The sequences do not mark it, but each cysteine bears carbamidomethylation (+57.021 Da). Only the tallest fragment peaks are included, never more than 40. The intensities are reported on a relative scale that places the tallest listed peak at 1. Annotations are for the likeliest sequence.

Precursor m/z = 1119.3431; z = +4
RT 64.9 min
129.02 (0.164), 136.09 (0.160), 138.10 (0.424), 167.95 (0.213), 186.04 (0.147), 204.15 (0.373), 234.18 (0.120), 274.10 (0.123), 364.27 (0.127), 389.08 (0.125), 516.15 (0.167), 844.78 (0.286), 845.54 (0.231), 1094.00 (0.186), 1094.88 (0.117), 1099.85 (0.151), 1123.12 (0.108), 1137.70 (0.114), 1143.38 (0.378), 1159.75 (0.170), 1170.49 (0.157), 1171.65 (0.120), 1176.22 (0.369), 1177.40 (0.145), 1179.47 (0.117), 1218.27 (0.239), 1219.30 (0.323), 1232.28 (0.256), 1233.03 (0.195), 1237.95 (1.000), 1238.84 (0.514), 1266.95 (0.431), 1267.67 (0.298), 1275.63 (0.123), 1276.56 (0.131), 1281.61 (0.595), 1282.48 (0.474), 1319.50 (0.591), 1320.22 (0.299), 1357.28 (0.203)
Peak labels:
| m/z | ion |
|---|---|
| 129.02 | a(2) or y(1)-H2O |
| 136.09 | imm. Y |
| 204.15 | b(4)++ |
| 234.18 | y(2) |
| 389.08 | b(4)-H2O |
| 1143.38 | y(30)+++ |
| 1159.75 | y(10) |
| 1176.22 | y(31)+++ |
| 1218.27 | y(21)++ |
| 1237.95 | y(33)+++ |
| 1266.95 | y(22)++ |
| 1267.67 | b(34)+++ |
| 1281.61 | y(34)+++ |
| 1319.50 | y(35)+++ |
Best match: GVSYLLMGQVEENRGPVLPPESFVVLHRPNQDQILTNLSK [highly likely]
Modified residues: none | Elemental formula: C199H321N55O60S | Calculated monoisotopic mass: 4473.3479 Da | Intensity explained: 48% | From protein: Procollagen C-endopeptidase enhancer 1 (PCOLCE, Q15113) | Protein positions: 395-434 | Taxon: Homo sapiens | Measured neutral mass: 4473.343 Da | Order taken from the database: G1-Y4, G8-Q9, E11-L18, P20-N30, Q31-I34, L35-L38, S39-K40

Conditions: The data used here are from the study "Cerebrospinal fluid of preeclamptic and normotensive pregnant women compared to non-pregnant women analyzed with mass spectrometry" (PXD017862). Source species: Homo sapiens. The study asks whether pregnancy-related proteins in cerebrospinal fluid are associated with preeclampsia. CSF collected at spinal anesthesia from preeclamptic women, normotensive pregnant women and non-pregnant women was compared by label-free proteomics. Experimental condition: material: cerebrospinal fluid; clinical group: non-pregnant. Protease used: trypsin. The spectra come from Orbitrap Fusion Lumos, and fragmentation was by HCD. Fragments were measured at unit resolution, so match them within 0.5 m/z.